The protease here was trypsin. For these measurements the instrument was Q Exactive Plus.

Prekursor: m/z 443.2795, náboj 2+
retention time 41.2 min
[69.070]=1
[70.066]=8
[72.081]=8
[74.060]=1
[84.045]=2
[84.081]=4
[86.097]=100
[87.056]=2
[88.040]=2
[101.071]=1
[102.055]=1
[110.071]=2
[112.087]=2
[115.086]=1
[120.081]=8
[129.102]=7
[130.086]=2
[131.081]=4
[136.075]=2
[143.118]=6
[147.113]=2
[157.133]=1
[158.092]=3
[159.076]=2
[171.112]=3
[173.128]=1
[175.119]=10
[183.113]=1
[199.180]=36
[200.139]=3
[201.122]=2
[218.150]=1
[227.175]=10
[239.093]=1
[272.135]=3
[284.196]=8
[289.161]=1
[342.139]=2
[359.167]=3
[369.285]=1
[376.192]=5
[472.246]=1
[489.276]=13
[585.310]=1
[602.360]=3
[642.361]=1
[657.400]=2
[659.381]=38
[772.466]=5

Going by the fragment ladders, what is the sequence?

The 2+ precursor at m/z 443.2795 corresponds to a neutral mass of 884.544 Da.

y fragments, read from the C-terminus, starting with one water and one proton (19.018):
y1 175.119: +156.101 = R
y2 289.161: +114.042 = N
y3 376.192: +87.031 = S
y4 489.276: +113.084 = L/I
y5 602.360: +113.084 = L/I
y6 659.381: +57.021 = G
y7 772.466: +113.085 = L/I
Subtract the last y ion from the whole peptide (MH+): 113.09 = L/I

Take a proton (1.007) as the start and read the b series from the N-terminus:
b2 227.175: +226.168 = a gap consistent with L/I + L/I
b3 284.196: +57.021 = G

Match: LLGIISNR, calculated mass 884.544 Da. These steps cannot tell L from I.

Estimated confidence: 99%
What each peak is: 86.097 (imm L/I); 87.056 (imm N); 112.087 (imm R-NH3); 143.118 (LG-CO internal); 158.092 (y1-NH3); 171.112 (LG internal); 173.128 (IS-CO internal); 175.119 (y1); 183.113 (IS-H2O internal); 199.180 (a2); 201.122 (IS internal); 227.175 (b2); 272.135 (y2-NH3); 284.196 (b3); 289.161 (y2); 359.167 (y3-NH3); 376.192 (y3); 472.246 (y4-NH3); 489.276 (y4); 602.360 (y5); 642.361 (y6-NH3); 659.381 (y6); 772.466 (y7)